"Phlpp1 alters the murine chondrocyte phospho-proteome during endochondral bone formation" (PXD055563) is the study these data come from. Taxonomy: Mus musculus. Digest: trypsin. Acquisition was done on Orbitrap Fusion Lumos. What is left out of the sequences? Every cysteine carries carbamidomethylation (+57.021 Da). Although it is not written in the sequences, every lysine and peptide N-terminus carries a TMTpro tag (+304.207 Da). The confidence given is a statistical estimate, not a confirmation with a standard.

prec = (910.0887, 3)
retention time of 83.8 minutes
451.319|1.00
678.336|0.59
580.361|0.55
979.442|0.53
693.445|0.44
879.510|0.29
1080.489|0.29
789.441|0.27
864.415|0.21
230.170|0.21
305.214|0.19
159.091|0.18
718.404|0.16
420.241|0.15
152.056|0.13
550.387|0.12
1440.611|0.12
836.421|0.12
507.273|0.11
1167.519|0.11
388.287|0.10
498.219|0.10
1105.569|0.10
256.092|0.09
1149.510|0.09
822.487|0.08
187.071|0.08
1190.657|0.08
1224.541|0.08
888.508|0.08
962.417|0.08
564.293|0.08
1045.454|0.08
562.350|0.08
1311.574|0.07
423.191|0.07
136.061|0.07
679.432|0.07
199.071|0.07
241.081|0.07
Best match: DSGNWDTSGSELS[Phospho]EGELEK
ID confidence: very strong
PTMs: phosphorylation on S13; Calculated mass: 2727.2410 Da; Precursor error: +1.2 ppm; Explained intensity: 76%; Organism: Mus musculus; Stretches of unproven order: L12-E14
Marked peaks: 451.32 = y1, 580.36 = y2, 693.45 = y3, 822.49 = y4, 879.51 = y5, 420.24 = b1, 507.27 = b2, 564.29 = b3, 678.34 = b4, 864.42 = b5, 979.44 = b6, 1080.49 = b7, 1167.52 = b8, 1224.54 = b9, 1311.57 = b10, 1440.61 = b11, 562.35 = y2-H2O, 1190.66 = y8-H3PO4, 962.42 = b6-NH3, 1149.51 = b8-H2O, 836.42 = a5, 187.07 = internal EG, 159.09 = imm W, 305.21 = intact tag